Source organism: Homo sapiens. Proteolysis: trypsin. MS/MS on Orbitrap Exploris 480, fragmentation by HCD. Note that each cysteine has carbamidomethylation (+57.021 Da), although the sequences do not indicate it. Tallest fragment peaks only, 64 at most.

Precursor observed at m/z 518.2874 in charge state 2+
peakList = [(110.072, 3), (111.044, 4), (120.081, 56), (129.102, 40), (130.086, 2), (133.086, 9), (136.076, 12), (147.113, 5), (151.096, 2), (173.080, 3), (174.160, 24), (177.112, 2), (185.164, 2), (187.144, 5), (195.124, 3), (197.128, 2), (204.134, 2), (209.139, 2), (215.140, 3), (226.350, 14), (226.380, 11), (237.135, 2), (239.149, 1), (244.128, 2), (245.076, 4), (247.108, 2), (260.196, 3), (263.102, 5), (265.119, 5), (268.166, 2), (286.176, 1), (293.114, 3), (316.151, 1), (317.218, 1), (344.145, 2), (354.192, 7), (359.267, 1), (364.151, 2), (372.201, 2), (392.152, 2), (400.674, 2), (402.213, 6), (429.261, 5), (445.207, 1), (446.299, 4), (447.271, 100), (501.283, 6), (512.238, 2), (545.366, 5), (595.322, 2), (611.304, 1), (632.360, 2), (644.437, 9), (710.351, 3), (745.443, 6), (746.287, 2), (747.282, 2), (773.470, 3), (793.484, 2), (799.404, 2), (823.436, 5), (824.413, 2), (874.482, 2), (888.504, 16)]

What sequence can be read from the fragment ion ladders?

Taking the precursor at m/z 518.2874 with its charge of 2+, we get a neutral mass of 1034.560 Da.

The y-ion series, read from the C-terminus, with a start of 19.018 (water plus a proton):
y1 147.113: +128.095 = K
y2 260.196: +113.083 = L/I
y3 359.267: +99.071 = V
y4 446.299: +87.032 = S
y5 545.366: +99.067 = V
y6 644.437: +99.071 = V
y7 773.470: +129.033 = E
y8 888.504: +115.034 = a gap consistent with D
Going from the last y ion to the whole peptide (MH+): 147.06 = F

b ions in order from the N-terminus, measured from a proton (1.007):
b2 263.102: +262.095 = a gap (could be D + F, or M + M, in either order)
b3 392.152: +129.050 = E

These steps get as far as F[115.034]EVVSVLK, leaving the gaps open. Each L may be isoleucine.

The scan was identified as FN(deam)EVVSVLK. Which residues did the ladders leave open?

115.034 = N(deam) (calculated 115.027)
Calculated mass 1034.565 Da; observed 1034.560 Da.

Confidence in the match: firm
Fragment matches: {"imm(F)": 120.081, "y1-18": 129.102, "y1-17": 130.086, "y1": 147.113, "y4-17^2": 215.140, "y2": 260.196, "b2": 263.102, "VVS-18 internal": 268.166, "VVS internal": 286.176, "N(deam)EV internal": 344.145, "y3": 359.267, "a3": 364.151, "b3": 392.152, "y4": 446.299, "y5": 545.366, "y6": 644.437, "y7": 773.470, "y8": 888.504}